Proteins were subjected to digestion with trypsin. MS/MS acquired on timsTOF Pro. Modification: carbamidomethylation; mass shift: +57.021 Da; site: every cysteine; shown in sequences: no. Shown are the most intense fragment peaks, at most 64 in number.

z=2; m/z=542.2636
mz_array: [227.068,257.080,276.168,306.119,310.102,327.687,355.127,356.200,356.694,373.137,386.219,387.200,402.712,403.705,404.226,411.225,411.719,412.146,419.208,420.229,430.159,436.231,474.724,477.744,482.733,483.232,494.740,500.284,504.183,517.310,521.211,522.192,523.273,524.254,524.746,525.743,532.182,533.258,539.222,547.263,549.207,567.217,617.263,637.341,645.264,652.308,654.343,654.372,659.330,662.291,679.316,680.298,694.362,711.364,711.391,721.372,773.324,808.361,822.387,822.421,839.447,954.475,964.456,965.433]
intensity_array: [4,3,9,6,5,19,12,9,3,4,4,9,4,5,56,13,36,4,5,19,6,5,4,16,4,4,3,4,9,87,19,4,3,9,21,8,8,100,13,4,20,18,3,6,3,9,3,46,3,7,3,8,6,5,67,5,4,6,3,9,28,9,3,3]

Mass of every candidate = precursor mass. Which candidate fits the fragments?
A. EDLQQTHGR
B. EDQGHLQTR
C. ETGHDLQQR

B, which is EDQGHLQTR.

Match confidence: confident
Fragment matches: 227.07 [b2-H2O+], 276.17 [y2+], 327.69 [y5++], 355.13 [b3-H2O+], 356.20 [y6++], 373.14 [b3+], 386.22 [y3-H2O+], 387.20 [y3-NH3+], 404.23 [y3+], 411.23 [y7-H2O++], 411.72 [y7-NH3++], 412.15 [b4-H2O+], 420.23 [y7++], 430.16 [b4+], 436.23 [int QGHL], 477.74 [y8++], 500.28 [y4-NH3+], 517.31 [y4+], 533.26 [precursor-H2O++], 539.22 [a5+], 549.21 [b5-H2O+], 567.22 [b5+], 637.34 [y5-NH3+], 652.31 [a6+], 654.37 [y5+], 662.29 [b6-H2O+], 680.30 [b6+], 694.36 [y6-NH3+], 711.39 [y6+], 808.36 [b7+], 822.42 [y7-NH3+], 839.45 [y7+], 954.48 [y8+]